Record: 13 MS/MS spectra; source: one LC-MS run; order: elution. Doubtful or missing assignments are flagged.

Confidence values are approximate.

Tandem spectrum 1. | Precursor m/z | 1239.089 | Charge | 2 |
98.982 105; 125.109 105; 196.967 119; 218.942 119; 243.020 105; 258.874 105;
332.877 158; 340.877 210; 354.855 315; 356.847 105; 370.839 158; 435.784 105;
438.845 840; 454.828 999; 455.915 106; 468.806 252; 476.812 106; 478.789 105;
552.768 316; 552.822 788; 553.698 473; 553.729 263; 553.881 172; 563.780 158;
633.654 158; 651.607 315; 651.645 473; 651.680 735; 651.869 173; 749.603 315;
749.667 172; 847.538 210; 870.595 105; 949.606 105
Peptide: unidentified
Neutral mass: 2476.163 Da

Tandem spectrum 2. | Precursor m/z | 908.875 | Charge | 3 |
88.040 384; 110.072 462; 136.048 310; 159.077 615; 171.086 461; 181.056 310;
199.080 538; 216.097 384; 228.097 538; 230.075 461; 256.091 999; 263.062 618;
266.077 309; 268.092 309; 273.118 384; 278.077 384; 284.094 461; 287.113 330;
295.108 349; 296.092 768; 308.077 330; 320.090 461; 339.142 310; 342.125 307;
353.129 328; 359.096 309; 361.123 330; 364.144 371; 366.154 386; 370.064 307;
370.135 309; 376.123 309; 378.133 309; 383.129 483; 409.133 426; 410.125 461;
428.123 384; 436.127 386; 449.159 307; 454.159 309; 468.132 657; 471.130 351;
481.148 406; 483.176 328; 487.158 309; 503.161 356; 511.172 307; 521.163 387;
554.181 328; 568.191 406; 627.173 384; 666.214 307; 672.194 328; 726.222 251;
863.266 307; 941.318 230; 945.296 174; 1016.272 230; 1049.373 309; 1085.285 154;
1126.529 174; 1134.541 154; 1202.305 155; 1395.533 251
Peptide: no reliable match
Neutral mass: 2723.603 Da

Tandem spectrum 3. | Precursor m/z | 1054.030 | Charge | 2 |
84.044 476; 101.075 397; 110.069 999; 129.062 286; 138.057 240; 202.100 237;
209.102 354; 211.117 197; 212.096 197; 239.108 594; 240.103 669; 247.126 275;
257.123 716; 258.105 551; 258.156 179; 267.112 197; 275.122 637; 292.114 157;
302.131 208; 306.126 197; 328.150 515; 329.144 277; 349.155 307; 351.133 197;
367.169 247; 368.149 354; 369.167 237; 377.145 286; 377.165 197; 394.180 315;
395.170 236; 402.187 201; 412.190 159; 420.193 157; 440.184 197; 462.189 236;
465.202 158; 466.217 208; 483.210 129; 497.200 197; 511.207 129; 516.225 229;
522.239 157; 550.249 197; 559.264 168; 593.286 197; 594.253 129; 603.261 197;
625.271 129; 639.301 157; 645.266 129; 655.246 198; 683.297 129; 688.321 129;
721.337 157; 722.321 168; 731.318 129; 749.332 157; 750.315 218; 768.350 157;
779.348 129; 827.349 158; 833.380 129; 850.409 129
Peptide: none found
Neutral mass: 2106.045 Da

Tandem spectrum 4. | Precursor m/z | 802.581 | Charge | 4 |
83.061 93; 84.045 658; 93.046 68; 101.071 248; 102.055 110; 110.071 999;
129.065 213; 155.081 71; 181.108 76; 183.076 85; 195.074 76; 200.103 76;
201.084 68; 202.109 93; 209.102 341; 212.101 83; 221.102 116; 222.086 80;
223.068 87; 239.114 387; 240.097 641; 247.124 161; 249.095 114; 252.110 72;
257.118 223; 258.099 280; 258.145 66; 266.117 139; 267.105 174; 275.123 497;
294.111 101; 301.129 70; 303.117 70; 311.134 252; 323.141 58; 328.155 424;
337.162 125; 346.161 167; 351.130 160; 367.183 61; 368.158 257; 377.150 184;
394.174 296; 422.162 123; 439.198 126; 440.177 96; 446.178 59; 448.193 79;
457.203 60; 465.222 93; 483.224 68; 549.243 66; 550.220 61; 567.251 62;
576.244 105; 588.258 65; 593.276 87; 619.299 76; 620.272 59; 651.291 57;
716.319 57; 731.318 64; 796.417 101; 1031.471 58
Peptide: unidentified
Neutral mass: 3206.295 Da

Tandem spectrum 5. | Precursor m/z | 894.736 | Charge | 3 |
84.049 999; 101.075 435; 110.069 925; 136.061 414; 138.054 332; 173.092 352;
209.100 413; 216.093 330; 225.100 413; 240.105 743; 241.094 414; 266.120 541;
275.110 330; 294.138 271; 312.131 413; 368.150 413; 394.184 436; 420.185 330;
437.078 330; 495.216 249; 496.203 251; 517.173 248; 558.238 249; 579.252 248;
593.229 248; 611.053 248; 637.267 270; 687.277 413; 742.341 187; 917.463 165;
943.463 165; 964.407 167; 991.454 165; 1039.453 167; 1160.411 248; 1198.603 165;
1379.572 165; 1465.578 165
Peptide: unknown
Neutral mass: 2681.186 Da

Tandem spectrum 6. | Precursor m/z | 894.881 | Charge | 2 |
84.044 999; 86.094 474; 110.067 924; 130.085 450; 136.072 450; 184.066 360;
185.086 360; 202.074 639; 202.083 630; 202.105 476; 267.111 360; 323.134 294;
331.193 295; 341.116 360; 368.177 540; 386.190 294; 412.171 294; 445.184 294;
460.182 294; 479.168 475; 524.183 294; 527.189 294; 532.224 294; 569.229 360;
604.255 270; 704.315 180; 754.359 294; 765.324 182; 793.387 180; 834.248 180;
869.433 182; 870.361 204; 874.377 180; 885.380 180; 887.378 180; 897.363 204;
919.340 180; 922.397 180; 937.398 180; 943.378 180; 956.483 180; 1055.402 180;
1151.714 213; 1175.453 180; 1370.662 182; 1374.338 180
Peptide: no reliable match
Neutral mass: 1787.747 Da

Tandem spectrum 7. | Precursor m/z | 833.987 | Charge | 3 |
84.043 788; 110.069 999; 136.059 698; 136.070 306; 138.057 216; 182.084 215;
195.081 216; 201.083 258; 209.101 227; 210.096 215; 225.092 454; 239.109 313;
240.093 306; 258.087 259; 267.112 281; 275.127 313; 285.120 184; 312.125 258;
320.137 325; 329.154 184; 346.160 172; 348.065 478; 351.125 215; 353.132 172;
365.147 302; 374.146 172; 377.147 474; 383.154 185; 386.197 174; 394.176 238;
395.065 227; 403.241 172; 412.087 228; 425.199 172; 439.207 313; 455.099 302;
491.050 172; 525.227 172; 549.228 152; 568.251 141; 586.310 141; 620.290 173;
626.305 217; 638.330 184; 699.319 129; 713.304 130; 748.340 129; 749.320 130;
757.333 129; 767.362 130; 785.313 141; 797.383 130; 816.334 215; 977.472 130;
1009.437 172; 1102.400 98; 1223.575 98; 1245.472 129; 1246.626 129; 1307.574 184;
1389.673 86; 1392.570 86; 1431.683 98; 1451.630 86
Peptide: no confident match
Neutral mass: 2498.939 Da

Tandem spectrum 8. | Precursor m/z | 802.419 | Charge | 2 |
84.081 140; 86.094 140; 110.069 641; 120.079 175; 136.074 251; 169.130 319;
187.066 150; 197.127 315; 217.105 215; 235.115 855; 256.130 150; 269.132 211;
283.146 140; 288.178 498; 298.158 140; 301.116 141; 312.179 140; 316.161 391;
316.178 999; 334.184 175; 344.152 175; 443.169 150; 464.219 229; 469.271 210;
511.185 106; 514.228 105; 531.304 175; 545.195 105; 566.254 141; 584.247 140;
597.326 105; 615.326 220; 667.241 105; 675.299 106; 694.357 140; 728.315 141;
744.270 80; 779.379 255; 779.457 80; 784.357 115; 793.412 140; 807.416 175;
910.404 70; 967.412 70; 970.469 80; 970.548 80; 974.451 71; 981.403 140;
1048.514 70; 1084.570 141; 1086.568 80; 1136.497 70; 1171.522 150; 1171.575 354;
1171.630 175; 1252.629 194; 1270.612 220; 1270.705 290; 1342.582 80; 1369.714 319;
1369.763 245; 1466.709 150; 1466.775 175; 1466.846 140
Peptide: HPVVSNYIYGLGER
Confidence in the match: high, 90%
Competing matches: none
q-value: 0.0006; Neutral mass: 1602.823 Da
Explained peaks: 694.357 = y6; 1171.575 = y10; 1369.714 = y12; 1466.775 = y13; 235.115 = b2; 334.184 = b3; 344.152 = y3-NH3; 1252.629 = y11-H2O; 217.105 = b2-H2O; 316.178 = b3-H2O; 779.379 = b7-H2O; 793.412 = prec-H2O++; 86.094 = immonium L/I; 110.069 = immonium H; 136.074 = immonium Y

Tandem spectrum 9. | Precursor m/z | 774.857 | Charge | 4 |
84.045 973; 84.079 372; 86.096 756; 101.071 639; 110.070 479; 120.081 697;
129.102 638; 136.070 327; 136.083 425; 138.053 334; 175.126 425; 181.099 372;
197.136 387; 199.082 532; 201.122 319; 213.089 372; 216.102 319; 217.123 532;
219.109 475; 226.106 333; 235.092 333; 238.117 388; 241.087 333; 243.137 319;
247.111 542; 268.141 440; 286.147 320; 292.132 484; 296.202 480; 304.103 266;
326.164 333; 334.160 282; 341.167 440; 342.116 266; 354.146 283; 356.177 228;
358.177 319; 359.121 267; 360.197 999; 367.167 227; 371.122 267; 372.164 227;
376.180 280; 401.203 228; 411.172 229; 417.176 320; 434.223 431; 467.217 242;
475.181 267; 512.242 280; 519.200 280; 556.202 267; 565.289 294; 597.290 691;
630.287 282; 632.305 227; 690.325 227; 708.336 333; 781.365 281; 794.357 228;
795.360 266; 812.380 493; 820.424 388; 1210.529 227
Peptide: M(+15.99)VLYQITEQNFNHSFSAEESQYMQR
Confidence in the match: low, 60%
Competing matches: none
Neutral mass: 3095.399 Da
Explained peaks: 434.223 = y3; 597.290 = y4; 812.380 = y6; 247.111 = b2; 360.197 = b3; 286.147 = y2-NH3; 794.357 = y6-H2O; 795.360 = y6-NH3; 1210.529 = y10-H2O; 296.202 = b3-CH4SO; 84.045 = immonium E-H2O; 86.096 = immonium L/I; 101.071 = immonium Q; 110.070 = immonium H; 120.081 = immonium F

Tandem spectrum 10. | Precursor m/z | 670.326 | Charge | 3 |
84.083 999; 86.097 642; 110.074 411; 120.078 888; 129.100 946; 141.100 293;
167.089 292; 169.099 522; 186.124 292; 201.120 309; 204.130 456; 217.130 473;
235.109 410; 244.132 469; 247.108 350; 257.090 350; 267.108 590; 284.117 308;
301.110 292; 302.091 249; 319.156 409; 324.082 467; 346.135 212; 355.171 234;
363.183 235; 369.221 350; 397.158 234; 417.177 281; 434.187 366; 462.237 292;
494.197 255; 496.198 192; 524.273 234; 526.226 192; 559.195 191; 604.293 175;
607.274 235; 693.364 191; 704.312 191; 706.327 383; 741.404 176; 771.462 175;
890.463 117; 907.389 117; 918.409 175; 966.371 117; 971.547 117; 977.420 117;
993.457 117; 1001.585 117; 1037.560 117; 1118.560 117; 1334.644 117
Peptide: unknown
Neutral mass: 2007.956 Da

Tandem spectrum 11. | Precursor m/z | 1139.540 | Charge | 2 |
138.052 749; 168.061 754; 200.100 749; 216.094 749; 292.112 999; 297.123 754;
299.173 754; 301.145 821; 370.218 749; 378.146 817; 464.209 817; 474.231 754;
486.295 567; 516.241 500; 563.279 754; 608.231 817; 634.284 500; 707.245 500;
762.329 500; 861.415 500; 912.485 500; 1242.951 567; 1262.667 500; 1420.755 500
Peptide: not identified
Neutral mass: 2277.065 Da

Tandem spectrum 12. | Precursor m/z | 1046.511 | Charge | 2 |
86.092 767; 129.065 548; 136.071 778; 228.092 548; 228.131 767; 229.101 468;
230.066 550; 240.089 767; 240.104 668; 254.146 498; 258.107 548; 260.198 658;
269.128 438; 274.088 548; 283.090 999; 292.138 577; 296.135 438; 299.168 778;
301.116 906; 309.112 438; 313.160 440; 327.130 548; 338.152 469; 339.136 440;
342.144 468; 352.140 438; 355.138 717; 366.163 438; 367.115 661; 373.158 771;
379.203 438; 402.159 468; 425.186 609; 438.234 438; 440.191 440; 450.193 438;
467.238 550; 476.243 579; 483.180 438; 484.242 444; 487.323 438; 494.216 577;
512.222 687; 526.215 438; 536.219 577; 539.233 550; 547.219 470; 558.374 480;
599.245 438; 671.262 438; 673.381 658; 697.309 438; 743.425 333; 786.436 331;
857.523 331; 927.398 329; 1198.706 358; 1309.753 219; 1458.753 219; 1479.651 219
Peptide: unassigned
Neutral mass: 2091.007 Da

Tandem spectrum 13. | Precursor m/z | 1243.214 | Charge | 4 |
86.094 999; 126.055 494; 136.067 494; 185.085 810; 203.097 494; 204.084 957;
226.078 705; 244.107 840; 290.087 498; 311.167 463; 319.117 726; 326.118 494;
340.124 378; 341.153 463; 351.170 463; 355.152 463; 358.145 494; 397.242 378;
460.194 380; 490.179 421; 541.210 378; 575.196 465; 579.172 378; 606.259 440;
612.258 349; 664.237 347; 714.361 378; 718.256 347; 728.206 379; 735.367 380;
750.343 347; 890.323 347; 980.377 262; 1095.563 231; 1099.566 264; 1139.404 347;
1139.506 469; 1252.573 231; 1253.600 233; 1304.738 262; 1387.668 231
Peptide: no reliable match
Neutral mass: 4968.827 Da

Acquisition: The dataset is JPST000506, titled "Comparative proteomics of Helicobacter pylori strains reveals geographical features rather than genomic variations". Sample conditions: organism: Helicobacter pylori. Cleavage enzyme: trypsin.